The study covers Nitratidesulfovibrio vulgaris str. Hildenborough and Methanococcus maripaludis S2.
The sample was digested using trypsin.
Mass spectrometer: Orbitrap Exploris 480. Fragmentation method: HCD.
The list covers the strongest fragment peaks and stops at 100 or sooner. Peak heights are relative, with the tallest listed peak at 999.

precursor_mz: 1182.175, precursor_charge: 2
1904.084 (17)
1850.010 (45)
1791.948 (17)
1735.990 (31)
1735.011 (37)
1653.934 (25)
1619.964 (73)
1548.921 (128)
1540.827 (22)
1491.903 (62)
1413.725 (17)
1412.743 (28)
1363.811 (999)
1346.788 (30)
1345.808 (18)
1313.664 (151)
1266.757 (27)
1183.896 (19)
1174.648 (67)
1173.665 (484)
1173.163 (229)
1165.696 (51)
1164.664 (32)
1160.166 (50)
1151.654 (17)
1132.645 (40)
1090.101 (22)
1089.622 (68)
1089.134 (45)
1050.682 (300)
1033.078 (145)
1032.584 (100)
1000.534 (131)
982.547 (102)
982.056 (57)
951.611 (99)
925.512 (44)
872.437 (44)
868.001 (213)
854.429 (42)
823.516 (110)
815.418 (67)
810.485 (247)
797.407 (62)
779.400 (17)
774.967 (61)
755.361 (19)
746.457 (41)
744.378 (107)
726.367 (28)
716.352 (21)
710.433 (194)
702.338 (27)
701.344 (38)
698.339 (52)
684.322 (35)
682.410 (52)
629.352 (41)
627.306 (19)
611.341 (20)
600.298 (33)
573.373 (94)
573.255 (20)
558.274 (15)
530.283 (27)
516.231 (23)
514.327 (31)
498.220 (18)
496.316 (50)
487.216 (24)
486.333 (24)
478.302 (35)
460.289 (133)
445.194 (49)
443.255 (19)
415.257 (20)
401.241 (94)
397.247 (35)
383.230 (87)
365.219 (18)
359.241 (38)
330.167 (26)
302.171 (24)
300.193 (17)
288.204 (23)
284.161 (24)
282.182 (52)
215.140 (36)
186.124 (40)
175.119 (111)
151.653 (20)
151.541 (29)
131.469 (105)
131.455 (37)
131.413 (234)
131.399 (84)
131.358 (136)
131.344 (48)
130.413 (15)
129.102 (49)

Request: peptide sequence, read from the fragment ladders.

The precursor m/z of 1182.175 at charge 2+ translates to a neutral mass of 2362.335 Da.

Starting from water plus a proton (19.018), the y series reads from the C-terminus:
y1 175.119: +156.101 = R
y2 288.204: +113.085 = L/I
y3 359.241: +71.037 = A
y4 460.289: +101.048 = T
y5 573.373: +113.084 = L/I
y6 710.433: +137.060 = H
y7 823.516: +113.083 = L/I
y8 951.611: +128.095 = K
y9 1050.682: +99.071 = V
y11 1266.757: +216.075 = a mass that would fit C + L/I, or D + T, or E + S
y12 1363.811: +97.054 = P
y13 1491.903: +128.092 = K
y14 1548.921: +57.018 = G
y15 1619.964: +71.043 = A
y17 1850.010: +230.046 = possibly D + D
Step from the last y ion to MH+: 513.33 = an open gap

b ions: N-terminus first, starting mass one proton (1.007):
b 300.193: +299.186 = an open gap
b 401.241: +101.048 = T
b 514.327: +113.086 = L/I
b 629.352: +115.025 = D
b 744.378: +115.026 = D
b 815.418: +71.040 = A
b 872.437: +57.019 = G
b 1000.534: +128.097 = K
b 1313.664: +313.130 = an open gap
b 1412.743: +99.079 = V
b 1540.827: +128.084 = K

These singly charged ions give only part of the sequence: <gap 299.186>TLDDAGKP<gap 216.075>VKLHLTALR. I and L are not distinguished.

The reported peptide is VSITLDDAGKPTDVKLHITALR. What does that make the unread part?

The gap of 299.186 is VSI, calculated 299.185.
The gap of 216.075 is TD, calculated 216.075.
Whole peptide: calculated 2362.322 Da, measured 2362.335.

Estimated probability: 99%
Peak assignments: 175.12 y1 | 186.12 internal GK | 215.14 internal IT | 282.18 b3-H2O | 284.16 internal SIT-H2O | 288.20 y2 | 300.19 b3 | 302.17 internal SIT | 330.17 internal TLD | 359.24 y3 | 383.23 b4-H2O | 401.24 b4 | 415.26 internal SITL | 445.19 internal TLDD | 460.29 y4 | 486.33 a5 | 496.32 b5-H2O | 514.33 b5 | 573.37 y5 | 611.34 b6-H2O | 629.35 b6 | 682.41 y12^2 | 710.43 y6 | 726.37 b7-H2O | 744.38 b7 | 746.46 y13^2 | 774.97 y14^2 | 797.41 b8-H2O | 810.49 y15^2 | 815.42 b8 | 823.52 y7 | 854.43 b9-H2O | 868.00 y16^2 | 872.44 b9 | 925.51 y17^2 | 951.61 y8 | 982.06 y18^2 | 1000.53 b10 | 1032.58 y19^2 | 1033.08 y19^2 isotope | 1050.68 y9 | 1132.65 y21^2 | 1173.16 prec-H2O^2 | 1173.67 prec-NH3^2 | 1266.76 y11 | 1313.66 b13 | 1345.81 y12-H2O | 1346.79 y12-NH3 | 1363.81 y12 | 1412.74 b14 | 1491.90 y13 | 1540.83 b15 | 1548.92 y14 | 1619.96 y15 | 1850.01 y17